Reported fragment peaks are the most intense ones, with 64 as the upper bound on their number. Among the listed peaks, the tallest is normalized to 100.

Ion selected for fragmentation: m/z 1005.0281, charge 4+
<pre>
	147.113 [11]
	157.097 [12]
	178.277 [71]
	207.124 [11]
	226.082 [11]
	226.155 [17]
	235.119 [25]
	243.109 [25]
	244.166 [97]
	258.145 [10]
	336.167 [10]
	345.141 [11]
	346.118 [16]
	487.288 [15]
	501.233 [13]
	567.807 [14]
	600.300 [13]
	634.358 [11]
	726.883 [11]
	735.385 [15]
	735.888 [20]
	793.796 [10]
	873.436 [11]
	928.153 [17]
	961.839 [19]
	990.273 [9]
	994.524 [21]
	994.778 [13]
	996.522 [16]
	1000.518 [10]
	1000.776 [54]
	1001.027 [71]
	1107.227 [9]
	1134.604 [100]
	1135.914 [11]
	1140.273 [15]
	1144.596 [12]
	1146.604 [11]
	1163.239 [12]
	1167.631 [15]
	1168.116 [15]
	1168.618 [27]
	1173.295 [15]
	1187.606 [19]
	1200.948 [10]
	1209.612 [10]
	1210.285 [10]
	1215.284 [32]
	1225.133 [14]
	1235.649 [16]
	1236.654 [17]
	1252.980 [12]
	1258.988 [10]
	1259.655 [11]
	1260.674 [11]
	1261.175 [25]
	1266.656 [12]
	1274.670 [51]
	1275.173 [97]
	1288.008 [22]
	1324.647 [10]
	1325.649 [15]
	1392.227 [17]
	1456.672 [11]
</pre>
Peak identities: 147.113 -> y1 +K, 244.166 -> y2 +P, 1134.604 -> y10, 567.807 -> y10(2+), 1235.649 -> y11 +T, 735.385 -> y13(2+) +PH, 157.097 -> b1 +(carb)-L, 258.145 -> b2 +T, 501.233 -> b4 +DQ, 600.300 -> b5 +V, 1168.116 -> b20(2+), 1225.133 -> b21(2+) +N, 1274.670 -> b22(2+) +V, 928.153 -> b24(3+) +PH, 961.839 -> b25(3+) +T, 226.155 -> y2-H2O, 1000.518 -> parent-H2O(4+), 1000.776 -> parent-NH3(4+), 336.167 -> int(PHT), 345.141 -> int(TDQ), 735.888 -> y13(2+) isotope, 1001.027 -> parent-NH3(4+) isotope, 1168.618 -> b20(2+) isotope, 1236.654 -> y11 isotope, 1275.173 -> b22(2+) isotope
Possible identities:
1) (carb)-LTDQVMQNPRVLAALQERLDNVPHTPSSYIETLPK | 0.40
2) another sequence or form | 0.60

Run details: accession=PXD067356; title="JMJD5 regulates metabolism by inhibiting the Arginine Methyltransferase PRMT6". Species in the dataset: Homo sapiens and Mus musculus. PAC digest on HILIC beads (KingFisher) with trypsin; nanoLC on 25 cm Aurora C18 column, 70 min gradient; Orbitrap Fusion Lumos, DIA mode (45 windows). Sample details: genotype: JMJD5 catalytically dead mutant. Proteins were digested with trypsin. Setup: Orbitrap Fusion Lumos, HCD.